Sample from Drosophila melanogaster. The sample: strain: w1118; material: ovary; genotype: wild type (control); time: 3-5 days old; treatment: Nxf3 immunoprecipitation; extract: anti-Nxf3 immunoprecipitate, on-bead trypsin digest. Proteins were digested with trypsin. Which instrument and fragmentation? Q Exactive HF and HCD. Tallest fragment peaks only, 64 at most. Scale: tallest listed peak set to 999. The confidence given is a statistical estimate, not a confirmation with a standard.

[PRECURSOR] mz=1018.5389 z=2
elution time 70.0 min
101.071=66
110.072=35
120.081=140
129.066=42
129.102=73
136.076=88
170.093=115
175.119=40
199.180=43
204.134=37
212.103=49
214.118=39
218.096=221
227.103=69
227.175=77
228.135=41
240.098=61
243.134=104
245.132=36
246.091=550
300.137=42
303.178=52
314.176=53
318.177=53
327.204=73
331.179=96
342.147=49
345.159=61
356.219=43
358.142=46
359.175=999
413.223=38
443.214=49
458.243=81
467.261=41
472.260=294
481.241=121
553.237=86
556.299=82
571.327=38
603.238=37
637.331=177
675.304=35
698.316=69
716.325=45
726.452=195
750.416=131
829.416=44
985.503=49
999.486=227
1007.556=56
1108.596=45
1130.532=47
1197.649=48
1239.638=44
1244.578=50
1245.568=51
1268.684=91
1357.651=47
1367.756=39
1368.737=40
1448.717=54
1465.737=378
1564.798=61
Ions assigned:
y1-H2O	129.102
imm Y	136.076
internal II-CO	199.180
y2	204.134
a2	218.096
internal PE	227.103
internal II	227.175
internal MI	245.132
b2	246.091
y3	318.177
a3	331.179
b3-NH3	342.147
internal PEM	358.142
b3	359.175
b4	472.260
y4	481.241
b5	571.327
y6	637.331
y7	750.416
y10	1007.556
y11	1108.596
y12	1239.638
y14-NH3	1448.717
y14	1465.737
y15	1564.798
Top candidate: NMIIVPEMTGSIIGVYNGK (prob. 99%)
Mods: none; Mass error: +7.4 ppm; Precursor neutral mass: 2035.063 Da